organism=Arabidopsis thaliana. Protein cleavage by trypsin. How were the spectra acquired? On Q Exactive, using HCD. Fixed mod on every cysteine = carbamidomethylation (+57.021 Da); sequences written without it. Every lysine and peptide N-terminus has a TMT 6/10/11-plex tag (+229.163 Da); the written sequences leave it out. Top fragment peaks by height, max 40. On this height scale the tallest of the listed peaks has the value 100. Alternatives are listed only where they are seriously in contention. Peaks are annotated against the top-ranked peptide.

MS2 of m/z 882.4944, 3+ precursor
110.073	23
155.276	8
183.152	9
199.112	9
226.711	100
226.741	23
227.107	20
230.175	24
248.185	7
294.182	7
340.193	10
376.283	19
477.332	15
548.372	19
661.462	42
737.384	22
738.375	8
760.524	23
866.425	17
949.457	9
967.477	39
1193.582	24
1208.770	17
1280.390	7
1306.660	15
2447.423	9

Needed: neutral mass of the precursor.
2644.461 Da, obtained as 3 × (m/z − 1.00728).

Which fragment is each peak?
  376.283 y1 +K
  477.332 y2 +T
  548.372 y3 +A
  661.462 y4 +L
  760.524 y5 +V
  1208.770 y9
  737.384 b5
  866.425 b6 +E
  967.477 b7 +T
  1193.582 b9 +PE
  1306.660 b10 +L
  949.457 b7-H2O
  199.112 internal TP
  227.107 internal PE
  340.193 internal PEL
  110.073 immonium H
  230.175 intact tag
  738.375 b5 iso1

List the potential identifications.
GYATDETPELMPLTHVLATK (very high, 99%)

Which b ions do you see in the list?
b5, b6, b7, b9 and b10.

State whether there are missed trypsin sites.
Zero missed sites.